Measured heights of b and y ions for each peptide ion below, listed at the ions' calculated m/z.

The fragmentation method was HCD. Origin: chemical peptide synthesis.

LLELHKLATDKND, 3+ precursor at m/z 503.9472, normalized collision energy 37
227.1754 100 (b2)
134.0448 84 (y1)
521.2698 75 (y9 2+)
663.2944 72 (y6)
376.1827 70 (y3)
248.0877 65 (y2)
776.3785 65 (y7)
904.4734 63 (y8)
592.2573 60 (y5)
698.8752 54 (y12 2+)
642.3331 38 (y11 2+)
577.8118 31 (y10 2+)
734.4559 29 (b6)
356.2180 24 (b3)
491.2096 23 (y4)
1041.5323 13 (y9)

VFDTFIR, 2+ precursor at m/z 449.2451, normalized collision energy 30
651.3461 100 (y5)
798.4145 48 (y6)
536.3191 36 (y4)
247.1441 9 (b2)
175.1190 9 (y1)
435.2714 6 (y3)
288.2030 3 (y2)
362.1711 1 (b3)

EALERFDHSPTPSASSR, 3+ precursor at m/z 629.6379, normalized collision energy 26
802.4053 100 (y8)
543.2542 94 (b9 2+)
604.3049 81 (y6)
499.7382 43 (b8 2+)
401.7063 41 (y8 2+)
642.3044 34 (b11 2+)
1085.5011 29 (b9)
302.6561 21 (y6 2+)
998.4690 17 (b8)
445.2223 16 (y9 2+)
861.4101 15 (b7)
889.4374 15 (y9)
843.9133 12 (y15 2+)
705.3526 11 (y7)
591.7805 8 (b10 2+)
513.7518 7 (y10 2+)
353.1799 5 (y7 2+)
507.2521 5 (y5)
787.3713 4 (y14 2+)
201.0870 3 (b2)
420.2201 3 (y4)
722.8500 3 (y13 2+)
1283.6014 2 (b11)
443.2137 2 (b4)
175.1190 2 (y1)
879.4319 2 (y16 2+)
571.2653 2 (y11 2+)
349.1830 2 (y3)

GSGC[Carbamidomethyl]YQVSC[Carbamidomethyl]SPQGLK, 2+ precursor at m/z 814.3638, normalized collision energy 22
876.4244 100 (y8)
975.4928 50 (y9)
752.3032 40 (b7)
1103.5514 28 (y10)
789.3923 26 (y7)
653.2348 23 (b6)
542.3297 22 (y5)
1266.6147 19 (y11)
525.1762 17 (b5)
629.3617 17 (y6)
147.1128 15 (y1)
317.2183 11 (y3)
839.3352 11 (b8)
362.1129 10 (b4)

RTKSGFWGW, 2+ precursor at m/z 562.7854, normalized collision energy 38
205.0972 100 (y1)
262.1186 97 (y2)
677.3729 90 (b6)
920.4737 67 (b8)
460.7405 66 (b8 2+)
863.4523 42 (b7)
530.3045 38 (b5)
386.2510 16 (b3)
432.2298 13 (b7 2+)
448.1979 11 (y3)
473.2831 8 (b4)
258.1561 5 (b2)
339.1901 5 (b6 2+)